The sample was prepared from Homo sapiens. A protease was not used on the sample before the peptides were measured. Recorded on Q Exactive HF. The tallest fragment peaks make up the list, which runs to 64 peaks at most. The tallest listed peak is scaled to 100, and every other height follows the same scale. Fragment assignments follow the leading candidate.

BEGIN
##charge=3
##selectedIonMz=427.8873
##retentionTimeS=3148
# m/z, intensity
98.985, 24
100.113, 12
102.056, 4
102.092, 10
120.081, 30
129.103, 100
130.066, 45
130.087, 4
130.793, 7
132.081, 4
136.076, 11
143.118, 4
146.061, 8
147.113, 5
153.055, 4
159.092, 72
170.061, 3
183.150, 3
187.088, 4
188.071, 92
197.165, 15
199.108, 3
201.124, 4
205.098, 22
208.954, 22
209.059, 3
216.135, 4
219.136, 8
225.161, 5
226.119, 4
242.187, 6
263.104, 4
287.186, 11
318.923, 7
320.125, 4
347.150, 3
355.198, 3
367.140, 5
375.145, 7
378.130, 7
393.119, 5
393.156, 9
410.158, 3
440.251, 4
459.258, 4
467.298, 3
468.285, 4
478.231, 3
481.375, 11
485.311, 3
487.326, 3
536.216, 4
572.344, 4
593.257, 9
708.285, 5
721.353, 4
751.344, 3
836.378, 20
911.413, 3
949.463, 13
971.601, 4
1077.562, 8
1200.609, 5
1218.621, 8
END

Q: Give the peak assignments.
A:
| m/z | ion |
|---|---|
| 159.092 | imm. W |
| 120.081 | imm. F |
| 205.098 | y1 |
| 1077.562 | b9 |
| 378.130 | int FDD |
| 242.187 | b2 |
| 225.161 | b2-NH3 |
| 468.285 | b4-NH3 |
| 572.344 | b5 |
| 187.088 | y1-H2O |
| 459.258 | int KDSK |
| 320.125 | y2 |
| 485.311 | b4 |
| 478.231 | int DSKF |
| 347.150 | y5-NH3++ |
| 467.298 | b4-H2O |

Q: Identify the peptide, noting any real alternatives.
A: KIKDSKFDDW
ID confidence: 0.99

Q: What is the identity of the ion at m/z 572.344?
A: The ion at m/z 572.344 is b5, corresponding to the first 5 residues (KIKDS), charge 1+.